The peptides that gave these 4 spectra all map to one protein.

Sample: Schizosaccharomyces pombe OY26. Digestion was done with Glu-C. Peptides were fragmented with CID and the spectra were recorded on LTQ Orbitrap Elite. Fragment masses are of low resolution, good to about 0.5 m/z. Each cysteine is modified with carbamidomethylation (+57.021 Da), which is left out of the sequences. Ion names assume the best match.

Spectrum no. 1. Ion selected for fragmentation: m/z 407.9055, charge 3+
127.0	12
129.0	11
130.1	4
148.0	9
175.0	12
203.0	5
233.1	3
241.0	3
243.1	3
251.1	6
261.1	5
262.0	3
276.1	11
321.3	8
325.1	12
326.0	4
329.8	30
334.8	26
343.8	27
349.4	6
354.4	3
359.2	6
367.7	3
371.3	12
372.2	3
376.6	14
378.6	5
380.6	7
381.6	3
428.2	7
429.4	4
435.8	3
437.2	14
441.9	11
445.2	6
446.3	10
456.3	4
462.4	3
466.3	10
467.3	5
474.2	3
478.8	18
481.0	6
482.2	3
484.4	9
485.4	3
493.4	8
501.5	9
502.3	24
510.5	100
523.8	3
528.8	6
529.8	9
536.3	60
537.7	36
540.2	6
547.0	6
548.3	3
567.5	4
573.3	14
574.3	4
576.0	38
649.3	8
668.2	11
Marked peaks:
y1 148.0
a2 175.0
b2 203.0
y2-H2O 243.1
y2 261.1
b8+++ 321.3
y5++ 325.1
b6++ 343.8
y3-H2O 371.3
b4 445.2
y7++ 446.3
y8-H2O++ 501.5
y8++ 510.5
y4 536.3
b9++ 537.7
b5 573.3
b5 isotope 574.3
y9++ 576.0
y5 649.3
Shortlist:
#1 AMKNKIFKIE - 0.99

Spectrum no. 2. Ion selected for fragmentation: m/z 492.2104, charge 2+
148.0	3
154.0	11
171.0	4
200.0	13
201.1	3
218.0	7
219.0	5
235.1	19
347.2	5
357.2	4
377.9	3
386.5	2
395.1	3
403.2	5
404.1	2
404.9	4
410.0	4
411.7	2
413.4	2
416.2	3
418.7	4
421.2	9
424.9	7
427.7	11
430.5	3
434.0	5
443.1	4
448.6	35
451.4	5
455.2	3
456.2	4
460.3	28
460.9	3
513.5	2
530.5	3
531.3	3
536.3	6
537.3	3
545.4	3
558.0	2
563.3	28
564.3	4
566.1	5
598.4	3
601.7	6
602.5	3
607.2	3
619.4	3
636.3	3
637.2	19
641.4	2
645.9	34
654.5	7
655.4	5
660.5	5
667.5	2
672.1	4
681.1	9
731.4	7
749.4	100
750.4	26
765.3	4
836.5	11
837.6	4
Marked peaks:
y1 148.0
b2 235.1
y3 347.2
b3-H2O 403.2
b3 421.2
y4 or y7++ 448.6
b4 536.3
b4 isotope 537.3
y5-H2O 545.4
y5 563.3
y5 isotope 564.3
b5 637.2
y6-H2O 731.4
y6 749.4
y6 isotope 750.4
b6 765.3
b7 836.5
b7 isotope 837.6
Shortlist:
#1 SM[Oxidation]WDTKAE - 0.99

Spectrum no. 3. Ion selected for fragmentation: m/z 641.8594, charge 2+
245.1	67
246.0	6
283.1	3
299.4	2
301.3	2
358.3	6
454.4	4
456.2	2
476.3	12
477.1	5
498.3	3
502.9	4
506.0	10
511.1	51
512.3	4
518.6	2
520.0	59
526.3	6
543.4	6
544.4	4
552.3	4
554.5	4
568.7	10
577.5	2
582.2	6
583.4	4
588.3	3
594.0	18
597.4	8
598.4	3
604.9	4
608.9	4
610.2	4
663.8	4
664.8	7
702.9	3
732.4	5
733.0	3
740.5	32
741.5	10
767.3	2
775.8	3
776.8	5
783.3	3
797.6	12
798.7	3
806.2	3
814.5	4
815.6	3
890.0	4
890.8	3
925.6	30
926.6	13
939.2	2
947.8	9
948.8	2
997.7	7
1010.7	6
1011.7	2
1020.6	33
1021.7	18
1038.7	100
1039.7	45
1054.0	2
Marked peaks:
y2 245.1
y3 358.3
a5 498.3
b10++ 520.0
y5 543.4
a6 597.4
b7 740.5
b7 isotope 741.5
b8 797.6
b8 isotope 798.7
b9 925.6
b9 isotope 926.6
b10-H2O 1020.6
b10 1038.7
b10 isotope 1039.7
Shortlist:
#1 RVGNVVDGKIPE - 0.99

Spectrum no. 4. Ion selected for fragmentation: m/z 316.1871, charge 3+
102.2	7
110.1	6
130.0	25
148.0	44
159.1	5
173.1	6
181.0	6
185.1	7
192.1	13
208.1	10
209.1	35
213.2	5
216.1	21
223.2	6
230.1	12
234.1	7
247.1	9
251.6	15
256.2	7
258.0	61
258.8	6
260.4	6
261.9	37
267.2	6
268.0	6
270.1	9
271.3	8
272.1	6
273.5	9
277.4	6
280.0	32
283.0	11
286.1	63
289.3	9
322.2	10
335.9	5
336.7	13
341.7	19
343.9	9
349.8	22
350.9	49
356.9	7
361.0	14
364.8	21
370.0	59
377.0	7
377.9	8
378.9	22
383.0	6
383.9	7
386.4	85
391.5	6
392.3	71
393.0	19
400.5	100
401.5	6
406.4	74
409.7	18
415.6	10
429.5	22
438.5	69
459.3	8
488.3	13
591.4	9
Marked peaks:
imm H 110.1
y1-H2O 130.0
y1 148.0
b2 209.1
b4++ 230.1
y2 247.1
b3 322.2
b6++ 350.9
y6++ 370.0
b7++ 400.5
y7++ 438.5
b4 459.3
y4 488.3
Shortlist:
#1 AHIHKIVE - 0.99

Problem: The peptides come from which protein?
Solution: Elongation factor 3 (tef3, O94489).

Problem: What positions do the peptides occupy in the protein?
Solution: SMWDTKAE (183-190), RVGNVVDGKIPE (324-335), AHIHKIVE (402-409), AMKNKIFKIE (789-798).

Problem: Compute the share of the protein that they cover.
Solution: Residue count: 38 covered of 1047 total (4%).